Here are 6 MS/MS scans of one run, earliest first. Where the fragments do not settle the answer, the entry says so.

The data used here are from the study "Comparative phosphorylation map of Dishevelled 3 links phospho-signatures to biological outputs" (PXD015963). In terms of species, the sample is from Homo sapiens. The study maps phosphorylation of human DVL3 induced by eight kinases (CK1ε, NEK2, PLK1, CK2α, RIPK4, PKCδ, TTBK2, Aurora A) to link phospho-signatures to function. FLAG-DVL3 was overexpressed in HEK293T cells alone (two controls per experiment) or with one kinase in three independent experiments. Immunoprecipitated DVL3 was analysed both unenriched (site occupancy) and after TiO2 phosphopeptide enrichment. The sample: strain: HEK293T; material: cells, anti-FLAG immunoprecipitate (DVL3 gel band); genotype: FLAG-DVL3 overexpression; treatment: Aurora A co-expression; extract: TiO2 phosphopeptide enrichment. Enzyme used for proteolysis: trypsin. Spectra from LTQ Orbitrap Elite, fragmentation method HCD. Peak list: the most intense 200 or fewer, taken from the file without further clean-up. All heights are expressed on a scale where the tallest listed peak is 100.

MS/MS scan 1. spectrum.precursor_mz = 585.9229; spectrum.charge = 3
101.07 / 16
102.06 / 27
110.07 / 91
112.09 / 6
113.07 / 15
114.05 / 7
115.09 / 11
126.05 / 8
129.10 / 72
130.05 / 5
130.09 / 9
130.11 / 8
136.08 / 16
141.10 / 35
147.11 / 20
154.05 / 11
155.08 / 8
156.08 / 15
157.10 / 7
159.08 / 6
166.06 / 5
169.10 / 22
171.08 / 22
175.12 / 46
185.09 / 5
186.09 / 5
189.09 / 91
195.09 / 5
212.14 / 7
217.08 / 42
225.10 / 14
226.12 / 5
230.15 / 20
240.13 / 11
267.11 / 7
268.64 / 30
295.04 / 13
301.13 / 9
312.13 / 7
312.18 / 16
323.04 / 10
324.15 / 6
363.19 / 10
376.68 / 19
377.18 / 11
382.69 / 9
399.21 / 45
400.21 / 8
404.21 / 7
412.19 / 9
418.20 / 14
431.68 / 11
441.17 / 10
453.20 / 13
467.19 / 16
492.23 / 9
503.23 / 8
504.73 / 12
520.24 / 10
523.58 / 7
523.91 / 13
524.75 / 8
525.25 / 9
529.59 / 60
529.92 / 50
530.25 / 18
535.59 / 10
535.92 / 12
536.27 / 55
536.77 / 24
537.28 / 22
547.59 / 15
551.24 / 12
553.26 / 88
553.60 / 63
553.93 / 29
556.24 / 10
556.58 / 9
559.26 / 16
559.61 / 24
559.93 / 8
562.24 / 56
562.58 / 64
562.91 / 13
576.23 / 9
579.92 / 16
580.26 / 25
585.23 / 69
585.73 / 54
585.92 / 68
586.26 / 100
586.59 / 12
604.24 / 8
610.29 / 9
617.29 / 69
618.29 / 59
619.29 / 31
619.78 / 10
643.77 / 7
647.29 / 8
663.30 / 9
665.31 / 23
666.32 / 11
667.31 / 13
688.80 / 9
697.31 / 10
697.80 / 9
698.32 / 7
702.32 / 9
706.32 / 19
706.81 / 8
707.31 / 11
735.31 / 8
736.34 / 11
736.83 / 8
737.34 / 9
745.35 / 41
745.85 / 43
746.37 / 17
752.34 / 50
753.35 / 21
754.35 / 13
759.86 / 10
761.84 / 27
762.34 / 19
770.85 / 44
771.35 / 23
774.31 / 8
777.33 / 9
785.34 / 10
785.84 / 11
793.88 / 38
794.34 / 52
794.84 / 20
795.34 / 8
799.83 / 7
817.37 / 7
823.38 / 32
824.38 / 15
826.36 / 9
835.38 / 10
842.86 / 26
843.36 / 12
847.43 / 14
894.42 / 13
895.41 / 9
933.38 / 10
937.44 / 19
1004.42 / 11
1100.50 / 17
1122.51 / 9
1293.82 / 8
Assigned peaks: 175.12 = y1+ +R; 312.18 = y2+ +H; 399.21 = y3+ +S; 536.27 = y4+ +H; 268.64 = y4++; 665.31 = y5+ +E; 752.34 = y6+ +S; 376.68 = y6++; 823.38 = y7+ +A; 412.19 = y7++; 894.42 = y8+ +A; 524.75 = y10++ +GP; 794.34 = y14++; 842.86 = y15++ +P; 562.24 = y15+++; 169.10 = b2+ +AP; 431.68 = b8++; 933.38 = b9+ +A; 467.19 = b9++; 1004.42 = b10+ +A; 647.29 = y5-H2O+; 324.15 = y5-H2O++; 735.31 = y6-NH3+; 559.26 = y11-H3PO4++; 745.35 = y14-H3PO4++; 793.88 = y15-H3PO4++; 610.29 = b6-H3PO4+; 667.31 = b7-H3PO4+; 382.69 = b8-H3PO4++; 418.20 = b9-H3PO4++; 1122.51 = b12-H3PO4+; 141.10 = a2+; 553.26 = p-H3PO4+++; 579.92 = p-H2O+++; 585.92 = p+++; 155.08 = GP internal; 157.10 = PS-CO internal; 159.08 = AS internal; 185.09 = PS internal; 189.09 = SE-CO internal; 217.08 = SE internal; 225.10 = HS internal; 226.12 = GPA internal; 240.13 = PAA internal; 441.17 = SEHS internal; 102.06 = immonium E; 110.07 = immonium H; 112.09 = immonium R-NH3; 377.18 = y6++ M+1; 400.21 = y3+ M+1; 525.25 = y10++ M+1; 537.28 = y4+ M+1; 553.60 = p-H3PO4+++ M+1; 553.93 = p-H3PO4+++ M+2; 562.58 = y15+++ M+1; 562.91 = y15+++ M+2; 580.26 = p-H2O+++ M+1; 586.26 = p+++ M+1; 586.59 = p+++ M+2; 666.32 = y5+ M+1; 745.85 = y14-H3PO4++ M+1; 753.35 = y6+ M+1; 754.35 = y6+ M+2; 824.38 = y7+ M+1; 843.36 = y15++ M+1
Potential peptides:
- APSERS(+79.97)GPAASEHSHR [95%]
Matched intensity: 55%
Organism: Homo sapiens
Order not shown by the fragments: S3-S6, G7-P8

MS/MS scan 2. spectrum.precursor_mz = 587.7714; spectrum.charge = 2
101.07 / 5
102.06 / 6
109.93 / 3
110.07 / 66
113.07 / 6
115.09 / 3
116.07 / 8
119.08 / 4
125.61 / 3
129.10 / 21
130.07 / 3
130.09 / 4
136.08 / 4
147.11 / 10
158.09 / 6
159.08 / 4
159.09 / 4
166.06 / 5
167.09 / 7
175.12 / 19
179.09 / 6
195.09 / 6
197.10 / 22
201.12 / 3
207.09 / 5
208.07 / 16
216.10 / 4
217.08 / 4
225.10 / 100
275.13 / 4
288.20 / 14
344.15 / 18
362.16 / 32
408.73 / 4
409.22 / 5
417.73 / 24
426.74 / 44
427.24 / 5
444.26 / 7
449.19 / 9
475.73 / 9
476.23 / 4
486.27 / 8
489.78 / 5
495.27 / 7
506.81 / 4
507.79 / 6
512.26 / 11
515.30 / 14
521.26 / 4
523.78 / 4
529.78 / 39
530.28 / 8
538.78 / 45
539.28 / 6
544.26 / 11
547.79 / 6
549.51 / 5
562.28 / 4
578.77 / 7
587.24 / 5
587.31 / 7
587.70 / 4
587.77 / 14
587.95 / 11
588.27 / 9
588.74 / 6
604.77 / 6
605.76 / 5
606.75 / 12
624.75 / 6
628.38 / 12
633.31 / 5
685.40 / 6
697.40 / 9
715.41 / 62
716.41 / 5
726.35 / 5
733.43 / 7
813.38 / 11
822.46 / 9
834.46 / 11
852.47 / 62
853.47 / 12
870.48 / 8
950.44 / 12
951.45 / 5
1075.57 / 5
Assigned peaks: 175.12 = y1+ +R; 288.20 = y2+ +L; 726.35 = y6+; 813.38 = y7+ +S; 950.44 = y8+ +H; 475.73 = y8++; 544.26 = y9++ +H; 225.10 = b2+ +SH; 362.16 = b3+ +H; 449.19 = b4+ +S; 562.28 = b5+ +L; 633.31 = b6+ +A; 158.09 = y1-NH3+; 444.26 = y4-H3PO4+; 515.30 = y5-H3PO4+; 628.38 = y6-H3PO4+; 715.41 = y7-H3PO4+; 852.47 = y8-H3PO4+; 426.74 = y8-H3PO4++; 495.27 = y9-H3PO4++; 207.09 = b2-H2O+; 344.15 = b3-H2O+; 197.10 = a2+; 538.78 = p-H3PO4++; 578.77 = p-H2O++; 587.77 = p++; 159.08 = AS internal; 201.12 = SL internal; 275.13 = HH internal; 110.07 = immonium H; 427.24 = y8-H3PO4++ M+1; 476.23 = y8++ M+1; 539.28 = p-H3PO4++ M+1; 588.27 = p++ M+1; 716.41 = y7-H3PO4+ M+1; 853.47 = y8-H3PO4+ M+1; 951.45 = y8+ M+1
Potential peptides:
- SHHSLASS(+79.97)LR [55%]
- SHHSLAS(+79.97)SLR [40%]
The peaks do not settle the modification site.
Organism: Homo sapiens

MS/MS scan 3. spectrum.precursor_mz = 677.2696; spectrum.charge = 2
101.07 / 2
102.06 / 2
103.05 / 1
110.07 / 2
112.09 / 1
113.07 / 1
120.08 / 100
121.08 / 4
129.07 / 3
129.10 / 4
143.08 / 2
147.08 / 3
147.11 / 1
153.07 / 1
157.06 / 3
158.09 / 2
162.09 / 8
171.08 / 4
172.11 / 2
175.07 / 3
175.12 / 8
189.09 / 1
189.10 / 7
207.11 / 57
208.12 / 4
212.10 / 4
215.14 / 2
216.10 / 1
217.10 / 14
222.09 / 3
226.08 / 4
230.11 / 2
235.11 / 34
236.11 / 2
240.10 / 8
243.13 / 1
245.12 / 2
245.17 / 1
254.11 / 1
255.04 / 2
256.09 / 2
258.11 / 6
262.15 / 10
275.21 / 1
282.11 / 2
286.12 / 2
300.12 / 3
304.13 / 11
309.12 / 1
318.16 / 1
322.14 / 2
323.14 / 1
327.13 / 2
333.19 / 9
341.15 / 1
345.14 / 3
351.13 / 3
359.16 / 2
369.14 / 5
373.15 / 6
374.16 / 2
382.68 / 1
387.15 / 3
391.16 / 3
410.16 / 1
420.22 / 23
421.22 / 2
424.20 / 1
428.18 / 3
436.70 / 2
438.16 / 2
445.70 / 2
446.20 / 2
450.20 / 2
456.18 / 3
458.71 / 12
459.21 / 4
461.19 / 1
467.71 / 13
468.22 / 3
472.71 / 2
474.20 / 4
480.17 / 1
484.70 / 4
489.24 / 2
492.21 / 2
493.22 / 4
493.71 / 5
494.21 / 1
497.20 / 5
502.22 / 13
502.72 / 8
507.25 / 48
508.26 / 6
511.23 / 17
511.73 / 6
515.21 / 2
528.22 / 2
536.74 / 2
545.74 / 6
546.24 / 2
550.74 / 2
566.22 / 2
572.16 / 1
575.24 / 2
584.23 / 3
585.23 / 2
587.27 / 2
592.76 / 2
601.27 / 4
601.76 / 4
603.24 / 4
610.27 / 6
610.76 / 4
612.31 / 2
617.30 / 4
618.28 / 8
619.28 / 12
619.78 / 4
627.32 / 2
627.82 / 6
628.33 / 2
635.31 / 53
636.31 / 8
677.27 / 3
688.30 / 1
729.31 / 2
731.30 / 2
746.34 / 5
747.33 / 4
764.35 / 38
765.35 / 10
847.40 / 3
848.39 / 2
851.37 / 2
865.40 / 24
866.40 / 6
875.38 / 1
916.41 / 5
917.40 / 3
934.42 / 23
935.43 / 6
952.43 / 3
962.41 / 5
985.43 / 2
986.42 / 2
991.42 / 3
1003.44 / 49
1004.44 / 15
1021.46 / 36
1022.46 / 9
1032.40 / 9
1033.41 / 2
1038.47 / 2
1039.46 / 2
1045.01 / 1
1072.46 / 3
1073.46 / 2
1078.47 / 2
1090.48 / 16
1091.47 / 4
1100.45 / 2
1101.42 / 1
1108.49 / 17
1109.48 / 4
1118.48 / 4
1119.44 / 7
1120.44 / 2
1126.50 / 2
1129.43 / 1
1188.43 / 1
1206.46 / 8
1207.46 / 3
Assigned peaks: 175.12 = y1+ +R; 262.15 = y2+ +S; 333.19 = y3+ +A; 420.22 = y4+ +S; 507.25 = y5+ +S; 635.31 = y6+ +Q; 764.35 = y7+ +E; 382.68 = y7++; 865.40 = y8+ +T; 1032.40 = y9+ +S(+79.97); 1119.44 = y10+ +S; 1206.46 = y11+ +S; 235.11 = b2+ +FS; 322.14 = b3+ +S; 158.09 = y1-NH3+; 245.12 = y2-NH3+; 489.24 = y5-H2O+; 617.30 = y6-H2O+; 618.28 = y6-NH3+; 746.34 = y7-H2O+; 747.33 = y7-NH3+; 374.16 = y7-NH3++; 424.20 = y8-H2O++; 934.42 = y9-H3PO4+; 467.71 = y9-H3PO4++; 1021.46 = y10-H3PO4+; 1101.42 = y10-H2O+; 511.23 = y10-H3PO4++; 1108.49 = y11-H3PO4+; 217.10 = b2-H2O+; 304.13 = b3-H2O+; 391.16 = b4-H3PO4+; 492.21 = b5-H3PO4+; 207.11 = a2+; 677.27 = p++; 147.08 = SS-CO internal; 157.06 = SS-H2O internal; 175.07 = SS internal; 216.10 = QS internal; 230.11 = EQ-CO internal; 240.10 = EQ-H2O internal; 255.04 = SS(+79.97) internal; 258.11 = EQ internal; 327.13 = EQS-H2O internal; 341.15 = TEQ-H2O internal; 345.14 = EQS internal; 359.16 = TEQ internal; 101.07 = immonium Q; 102.06 = immonium E; 112.09 = immonium R-NH3; 120.08 = immonium F; 121.08 = immonium F M+1; 208.12 = a2+ M+1; 236.11 = b2+ M+1; 421.22 = y4+ M+1; 468.22 = y9-H3PO4++ M+1; 508.26 = y5+ M+1; 511.73 = y10-H3PO4++ M+1; 636.31 = y6+ M+1; 765.35 = y7+ M+1; 866.40 = y8+ M+1; 935.43 = y9-H3PO4+ M+1; 1022.46 = y10-H3PO4+ M+1; 1033.41 = y9+ M+1; 1109.48 = y11-H3PO4+ M+1; 1120.44 = y10+ M+1; 1207.46 = y11+ M+1
Potential peptides:
- FSSS(+79.97)TEQSSASR [98%]
Matched intensity: 65%
Order not shown by the fragments: none

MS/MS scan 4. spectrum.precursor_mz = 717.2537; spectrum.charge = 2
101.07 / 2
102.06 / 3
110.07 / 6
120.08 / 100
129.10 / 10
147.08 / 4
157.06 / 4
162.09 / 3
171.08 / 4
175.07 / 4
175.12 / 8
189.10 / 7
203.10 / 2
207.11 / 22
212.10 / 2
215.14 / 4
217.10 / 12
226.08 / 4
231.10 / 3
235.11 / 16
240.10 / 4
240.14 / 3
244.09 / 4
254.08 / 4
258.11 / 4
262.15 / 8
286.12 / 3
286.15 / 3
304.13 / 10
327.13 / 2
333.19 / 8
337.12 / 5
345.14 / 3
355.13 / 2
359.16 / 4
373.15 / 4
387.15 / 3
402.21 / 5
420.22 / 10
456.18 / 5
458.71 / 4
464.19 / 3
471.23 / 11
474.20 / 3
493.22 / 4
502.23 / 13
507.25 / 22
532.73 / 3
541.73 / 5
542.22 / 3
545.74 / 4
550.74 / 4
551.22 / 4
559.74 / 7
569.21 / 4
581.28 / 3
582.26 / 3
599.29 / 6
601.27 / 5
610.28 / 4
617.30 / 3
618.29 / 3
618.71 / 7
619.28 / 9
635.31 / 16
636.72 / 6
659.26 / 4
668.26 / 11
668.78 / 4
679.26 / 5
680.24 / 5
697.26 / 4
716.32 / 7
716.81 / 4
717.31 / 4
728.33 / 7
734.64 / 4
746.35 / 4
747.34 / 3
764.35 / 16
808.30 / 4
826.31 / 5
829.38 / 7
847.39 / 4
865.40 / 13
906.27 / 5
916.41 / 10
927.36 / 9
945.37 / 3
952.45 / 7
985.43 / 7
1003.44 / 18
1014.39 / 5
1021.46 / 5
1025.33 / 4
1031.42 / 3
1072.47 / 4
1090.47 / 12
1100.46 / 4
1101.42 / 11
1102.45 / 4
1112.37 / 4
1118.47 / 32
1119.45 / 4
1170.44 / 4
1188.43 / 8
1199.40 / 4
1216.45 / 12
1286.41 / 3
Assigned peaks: 175.12 = y1+ +R; 262.15 = y2+ +S; 333.19 = y3+ +A; 420.22 = y4+ +S; 507.25 = y5+ +S; 635.31 = y6+ +Q; 764.35 = y7+ +E; 945.37 = y8+ +T(+79.97); 1112.37 = y9+ +S(+79.97); 1199.40 = y10+ +S; 235.11 = b2+ +FS; 402.21 = y4-H2O+; 617.30 = y6-H2O+; 746.35 = y7-H2O+; 847.39 = y8-H3PO4+; 927.36 = y8-H2O+; 464.19 = y8-H2O++; 1014.39 = y9-H3PO4+; 1101.42 = y10-H3PO4+; 217.10 = b2-H2O+; 304.13 = b3-H2O+; 207.11 = a2+; 668.26 = p-H3PO4++; 147.08 = SS-CO internal; 157.06 = SS-H2O internal; 175.07 = SS internal; 240.10 = EQ-H2O internal; 258.11 = EQ internal; 101.07 = immonium Q; 102.06 = immonium E; 120.08 = immonium F
Potential peptides:
- FSSS(+79.97)T(+79.97)EQSSASR [90%]
Matched intensity: 44%
Order not shown by the fragments: F1-S2

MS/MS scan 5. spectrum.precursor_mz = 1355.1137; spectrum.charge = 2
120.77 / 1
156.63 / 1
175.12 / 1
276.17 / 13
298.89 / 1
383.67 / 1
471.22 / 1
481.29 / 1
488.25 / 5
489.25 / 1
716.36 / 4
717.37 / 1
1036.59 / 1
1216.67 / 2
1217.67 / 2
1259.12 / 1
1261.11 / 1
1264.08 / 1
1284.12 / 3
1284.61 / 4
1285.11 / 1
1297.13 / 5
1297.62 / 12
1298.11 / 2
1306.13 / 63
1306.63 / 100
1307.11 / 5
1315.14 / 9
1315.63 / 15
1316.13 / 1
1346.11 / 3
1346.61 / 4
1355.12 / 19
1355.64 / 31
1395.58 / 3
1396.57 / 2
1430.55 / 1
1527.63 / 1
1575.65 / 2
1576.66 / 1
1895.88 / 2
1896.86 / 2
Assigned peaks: 175.12 = y1+ +R; 276.17 = y2+ +T; 488.25 = y4+ +PD; 716.36 = y6+ +VE; 1395.58 = y12+; 481.29 = b5+; 1036.59 = b10+; 471.22 = y4-NH3+; 1575.65 = y14-H3PO4+; 1306.13 = p-H3PO4++; 1346.11 = p-H2O++; 1355.12 = p++; 489.25 = y4+ M+1; 1306.63 = p-H3PO4++ M+1; 1346.61 = p-H2O++ M+1; 1576.66 = y14-H3PO4+ M+1
Potential peptides:
- LGPGRPLPTFPT(+79.97)SEC(+57.02)TSDVEPDTR [60%]
- LGPGRPLPTFPTS(+79.97)EC(+57.02)TSDVEPDTR [10%]
- LGPGRPLPTFPTSEC(+57.02)TS(+79.97)DVEPDTR [10%]
- LGPGRPLPTFPTSEC(+57.02)T(+79.97)SDVEPDTR [5%]
The peaks do not settle the modification site.
Organism: Homo sapiens

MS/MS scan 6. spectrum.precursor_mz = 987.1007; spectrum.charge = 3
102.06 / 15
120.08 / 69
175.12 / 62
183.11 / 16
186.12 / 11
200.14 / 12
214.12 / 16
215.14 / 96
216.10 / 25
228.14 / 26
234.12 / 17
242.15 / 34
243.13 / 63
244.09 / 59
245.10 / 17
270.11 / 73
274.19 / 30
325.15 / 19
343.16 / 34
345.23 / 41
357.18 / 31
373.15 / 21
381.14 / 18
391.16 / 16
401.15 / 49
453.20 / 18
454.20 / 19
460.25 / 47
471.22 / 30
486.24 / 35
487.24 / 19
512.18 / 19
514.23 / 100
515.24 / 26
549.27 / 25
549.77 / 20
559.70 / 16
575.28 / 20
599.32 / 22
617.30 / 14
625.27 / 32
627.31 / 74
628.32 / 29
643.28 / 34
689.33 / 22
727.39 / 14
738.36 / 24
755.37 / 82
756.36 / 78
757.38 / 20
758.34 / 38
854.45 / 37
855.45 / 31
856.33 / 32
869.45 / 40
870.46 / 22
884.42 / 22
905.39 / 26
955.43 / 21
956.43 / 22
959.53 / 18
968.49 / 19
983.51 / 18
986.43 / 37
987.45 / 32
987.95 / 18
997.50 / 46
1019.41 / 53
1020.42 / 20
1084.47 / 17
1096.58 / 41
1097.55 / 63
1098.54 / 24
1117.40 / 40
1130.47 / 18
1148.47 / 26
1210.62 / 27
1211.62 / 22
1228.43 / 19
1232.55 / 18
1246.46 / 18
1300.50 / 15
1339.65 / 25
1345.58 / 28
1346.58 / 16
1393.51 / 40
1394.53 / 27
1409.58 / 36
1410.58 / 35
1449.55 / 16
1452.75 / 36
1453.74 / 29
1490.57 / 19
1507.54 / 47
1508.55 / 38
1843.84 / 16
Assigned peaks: 175.12 = y1+ +R; 274.19 = y2+ +V; 345.23 = y3+ +A; 460.25 = y4+ +D; 575.28 = y5+ +D; 689.33 = y6+ +N; 856.33 = y7+ +S(+79.97); 1117.40 = y9+ +NM(+15.99); 1246.46 = y10+ +E; 1393.51 = y11+ +F; 1507.54 = y12+ +N; 243.13 = b2+ +IE; 643.28 = b6+; 869.45 = b8+ +LL; 997.50 = b9+ +Q; 1096.58 = b10+ +V; 1210.62 = b11+ +N; 1339.65 = b12+ +E; 1452.75 = b13+ +I; 758.34 = y7-H3PO4+; 905.39 = y8-H3PO4+; 453.20 = y8-H3PO4++; 1019.41 = y9-H3PO4+; 1148.47 = y10-H3PO4+; 1228.43 = y10-H2O+; 1409.58 = y12-H3PO4+; 625.27 = b6-H2O+; 738.36 = b7-H2O+; 215.14 = a2+; 200.14 = QV-CO internal; 214.12 = VN internal; 216.10 = NE-CO internal; 228.14 = QV internal; 242.15 = LQ internal; 244.09 = NE internal; 270.11 = PGD internal; 325.15 = VNE-H2O internal; 343.16 = VNE internal; 357.18 = NEI internal; 373.15 = NFE-H2O internal; 391.16 = NFE internal; 401.15 = PGDM internal; 471.22 = QVNE internal; 514.23 = PGDML internal; 627.31 = PGDMLL internal; 102.06 = immonium E; 120.08 = immonium F; 245.10 = NE internal M+1; 515.24 = PGDML internal M+1; 628.32 = PGDMLL internal M+1; 1020.42 = y9-H3PO4+ M+1; 1211.62 = b11+ M+1; 1410.58 = y12-H3PO4+ M+1; 1453.74 = b13+ M+1; 1508.55 = y12+ M+1
Potential peptides:
- IEPGDMLLQVNEINFENM(+15.99)S(+79.97)NDDAVR [99%]
Matched intensity: 66%
Organism: Homo sapiens
Order not shown by the fragments: I1-E2, P3-M6, N17-M18